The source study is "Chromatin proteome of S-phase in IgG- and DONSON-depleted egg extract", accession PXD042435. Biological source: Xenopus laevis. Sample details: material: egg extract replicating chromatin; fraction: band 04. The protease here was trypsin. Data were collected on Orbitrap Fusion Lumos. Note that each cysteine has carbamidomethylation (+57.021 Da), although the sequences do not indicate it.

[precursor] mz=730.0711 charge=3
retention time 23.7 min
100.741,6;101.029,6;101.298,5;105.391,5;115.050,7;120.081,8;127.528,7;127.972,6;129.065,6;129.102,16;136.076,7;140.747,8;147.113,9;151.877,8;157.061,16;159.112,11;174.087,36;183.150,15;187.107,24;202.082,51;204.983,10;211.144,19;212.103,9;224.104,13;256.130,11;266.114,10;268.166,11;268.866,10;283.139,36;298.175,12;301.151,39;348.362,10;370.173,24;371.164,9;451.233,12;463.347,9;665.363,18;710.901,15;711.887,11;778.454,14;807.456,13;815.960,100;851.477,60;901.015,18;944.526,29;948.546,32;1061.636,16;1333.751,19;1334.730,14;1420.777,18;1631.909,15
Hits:
#1 NSVSVAPLSSGQLGLLDQFKK: confident, 99%
Mods: none | Molecular formula: C97H162N26O31 | Theoretical neutral mass: 2187.1899 Da | Precursor error: +0.7 ppm | Bonds covered: 12 of 20 | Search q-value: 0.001 | Measured neutral mass: 2187.191 Da
Explained peaks: F immonium (120.08), y1-H2O (129.10), y1 (147.11), int(SV-CO) (159.11), a2 (174.09), int(PL-CO) (183.15), int(SV) (187.11), b2 (202.08), int(PL) (211.14), int(VAP) (268.17), b3-H2O (283.14), int(PLS) (298.18), b3 (301.15), b4-H2O (370.17), y5 (665.36), y13++ (710.90), y6 (778.45), y15-NH3++ (807.46), y15++ (815.96), y16++ (851.48), y17++ (901.02), y18++ (944.53), y8 (948.55), y9 (1061.64), y12 (1333.75), y13 (1420.78)